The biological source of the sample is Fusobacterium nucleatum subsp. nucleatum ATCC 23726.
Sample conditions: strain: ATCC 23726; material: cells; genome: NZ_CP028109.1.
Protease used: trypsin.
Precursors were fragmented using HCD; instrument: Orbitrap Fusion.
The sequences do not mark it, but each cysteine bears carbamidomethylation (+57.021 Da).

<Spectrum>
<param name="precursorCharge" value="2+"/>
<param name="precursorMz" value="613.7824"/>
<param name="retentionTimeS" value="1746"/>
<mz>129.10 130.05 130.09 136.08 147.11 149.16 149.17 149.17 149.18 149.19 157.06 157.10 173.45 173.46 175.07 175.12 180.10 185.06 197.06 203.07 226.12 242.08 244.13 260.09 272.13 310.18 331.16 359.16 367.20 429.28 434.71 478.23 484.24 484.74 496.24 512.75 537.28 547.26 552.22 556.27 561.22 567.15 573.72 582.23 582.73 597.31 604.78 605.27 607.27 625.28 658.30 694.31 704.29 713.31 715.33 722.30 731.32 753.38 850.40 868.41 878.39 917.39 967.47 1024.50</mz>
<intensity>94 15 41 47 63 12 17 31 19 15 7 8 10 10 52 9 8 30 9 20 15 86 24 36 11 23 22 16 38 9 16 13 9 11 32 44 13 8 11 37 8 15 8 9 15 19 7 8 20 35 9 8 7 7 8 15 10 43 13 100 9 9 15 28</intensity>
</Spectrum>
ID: DSGVDKEEGYK
Confidence: 99%
Calculated monoisotopic mass: 1225.5463 Da; Precursor mass error: +3.2 ppm; Share of listed intensity explained: 76%; Bond coverage: 10 of 10; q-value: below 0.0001; Protein match: Phosphoribosylformylglycinamidine cyclo-ligase (purM, Q8REV3); Precursor neutral mass: 1225.550 Da; Order not shown by the fragments: none
Annotated peaks:
129.10,y1-18
130.09,y1-17
136.08,immonium Y
147.11,y1
157.10,GV internal
175.07,a2
185.06,b2-18
203.07,b2
242.08,b3-18
244.13,DK internal
260.09,b3
272.13,GVD internal
310.18,y2
331.16,a4
359.16,b4
367.20,y3
434.71,y7^2
478.23,y4-18
484.24,y8^2
484.74,y8^2 isotope
496.24,y4
512.75,y9^2
547.26,y10-18^2
556.27,y10^2
604.78,p-18^2
605.27,p-17^2
607.27,y5-18
625.28,y5
713.31,b7-18
731.32,b7
753.38,y6
850.40,y7-18
868.41,y7
917.39,b9
967.47,y8
1024.50,y9